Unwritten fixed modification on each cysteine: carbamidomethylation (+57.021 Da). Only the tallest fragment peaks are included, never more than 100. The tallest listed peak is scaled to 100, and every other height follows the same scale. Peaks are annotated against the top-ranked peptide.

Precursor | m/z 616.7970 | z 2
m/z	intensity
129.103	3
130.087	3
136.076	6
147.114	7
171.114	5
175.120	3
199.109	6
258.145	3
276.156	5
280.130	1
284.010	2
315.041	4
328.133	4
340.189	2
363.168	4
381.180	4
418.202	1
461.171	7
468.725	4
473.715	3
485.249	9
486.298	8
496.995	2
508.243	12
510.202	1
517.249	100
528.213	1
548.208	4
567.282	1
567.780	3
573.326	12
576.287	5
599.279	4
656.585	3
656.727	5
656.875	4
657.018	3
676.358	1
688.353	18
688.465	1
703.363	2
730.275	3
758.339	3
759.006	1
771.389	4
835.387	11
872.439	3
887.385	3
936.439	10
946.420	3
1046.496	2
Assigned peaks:
* 147.114 = y1
* 276.156 = y2
* 486.298 = y4
* 573.326 = y5
* 688.353 = y6
* 835.387 = y7
* 418.202 = y7++
* 936.439 = y8
* 468.725 = y8++
* 517.249 = y9++
* 129.103 = y1-H2O
* 130.087 = y1-NH3
* 258.145 = y2-H2O
* 771.389 = y7-CH4SO
* 872.439 = y8-CH4SO
* 485.249 = y9-CH4SO++
* 508.243 = y9-H2O++
* 280.130 = b3-NH3
* 381.180 = b4-NH3
* 528.213 = b5-NH3
* 730.275 = b7-NH3
* 171.114 = int PT-CO
* 199.109 = int PT
* 340.189 = int PLE
* 461.171 = int PTM(+15.99)D
* 548.208 = int PTM(+15.99)DS
Putative peptide: QAPTM(+15.99)DSPLEK, firm, 99%
Monoisotopic mass: 1231.5755 Da
Mass error: +3.2 ppm
Cleavages seen: 8 of 10
Measured neutral mass: 1231.579 Da

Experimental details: The analysed material came from Homo sapiens. Peptide fragmentation: HCD.